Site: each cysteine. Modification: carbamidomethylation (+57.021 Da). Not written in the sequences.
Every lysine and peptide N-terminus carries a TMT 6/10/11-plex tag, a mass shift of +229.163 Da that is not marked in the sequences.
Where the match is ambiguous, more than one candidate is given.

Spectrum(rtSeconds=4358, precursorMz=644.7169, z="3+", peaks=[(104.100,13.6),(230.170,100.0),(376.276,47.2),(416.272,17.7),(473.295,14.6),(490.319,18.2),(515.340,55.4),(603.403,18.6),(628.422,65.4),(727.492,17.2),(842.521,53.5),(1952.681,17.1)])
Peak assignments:
  230.170 intact tag
  376.276 y1
  416.272 b2
  473.295 y2-NH3
  490.319 y2
  515.340 b3
  603.403 y3
  628.422 b4
  727.492 b5
  842.521 b6
Match: SVVLVDTSADILNK (almost certain)
Molecular formula: C80[13C]8H152N18[15N]2O27
Theoretical neutral mass: 1931.1345 Da
Precursor error: -2.9 ppm
Backbone bonds with an ion: 8 of 13
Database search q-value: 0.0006
Source protein: Hydroxyacyl-coenzyme A dehydrogenase, mitochondrial (hadh, Q6DI22)
Location: 47-60
Taxon: Danio rerio
Neutral mass: 1931.129 Da
Residues the ladder does not order: S1-V2, T7-I11

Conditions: Origin (species): Danio rerio. Conditions of this sample: material: liver; time: 21 days exposure. Proteins were subjected to digestion with trypsin. Instrument used: Q Exactive.